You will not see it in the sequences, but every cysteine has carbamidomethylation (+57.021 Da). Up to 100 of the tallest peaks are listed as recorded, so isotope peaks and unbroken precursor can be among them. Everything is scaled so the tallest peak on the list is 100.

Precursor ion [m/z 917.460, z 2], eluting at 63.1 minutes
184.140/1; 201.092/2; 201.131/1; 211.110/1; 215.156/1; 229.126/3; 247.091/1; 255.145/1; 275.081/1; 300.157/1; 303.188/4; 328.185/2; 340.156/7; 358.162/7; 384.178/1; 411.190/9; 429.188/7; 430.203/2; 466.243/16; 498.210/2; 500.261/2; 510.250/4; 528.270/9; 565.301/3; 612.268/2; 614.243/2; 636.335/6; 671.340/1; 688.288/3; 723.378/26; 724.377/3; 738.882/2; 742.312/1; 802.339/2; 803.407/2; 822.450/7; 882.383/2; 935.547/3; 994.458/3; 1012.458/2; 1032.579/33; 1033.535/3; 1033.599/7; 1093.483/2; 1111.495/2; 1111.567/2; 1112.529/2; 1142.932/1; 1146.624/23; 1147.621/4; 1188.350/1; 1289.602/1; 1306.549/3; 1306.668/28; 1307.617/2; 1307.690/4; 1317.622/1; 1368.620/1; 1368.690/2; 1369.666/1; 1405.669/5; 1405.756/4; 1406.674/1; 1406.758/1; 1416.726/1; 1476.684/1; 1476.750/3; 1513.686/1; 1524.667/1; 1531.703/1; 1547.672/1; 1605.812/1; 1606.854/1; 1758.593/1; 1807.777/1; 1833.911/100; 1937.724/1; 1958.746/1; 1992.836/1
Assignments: b2-H2O 211.110 | internal-CN 275.081 | internal-VEA 300.157 | b3-H2O 340.156 | b3 358.162 | b4-H2O 411.190 | y3 466.243 | b5-H2O 510.250 | b5 528.270 | y4 565.301 | y5 636.335 | b6 688.288 | y6 723.378 | y6 isotope 724.377 | y13 2+ 738.882 | b7 802.339 | y14 2+ 803.407 | y7 822.450 | b8-NH3 882.383 | y8 935.547 | b9-H2O 994.458 | b9 1012.458 | y9 1032.579 | b10 1111.567 | y10 1146.624 | y10 isotope 1147.621 | y11 1306.668 | b13 1368.690 | y13 1476.750 | y14 1605.812 | precursor 1833.911
Likeliest peptide: EVEAVCNPIVSAVYQR
How sure: 99%
Also possible: -
Formula: C79H128N22O26S; Intensity explained: 77%; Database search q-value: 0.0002; Precursor neutral mass: 1832.905 Da; Residues whose order the peaks leave open: E1-V2, A4-V5, Y14-R16

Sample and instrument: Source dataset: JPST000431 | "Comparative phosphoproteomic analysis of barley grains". Conditions of this sample: organism: Hordeum vulgare; material: seed embryo; extract: phosphopeptide enrichment (HAMMOC). Protein cleavage by trypsin. Instrument = TripleTOF 5600.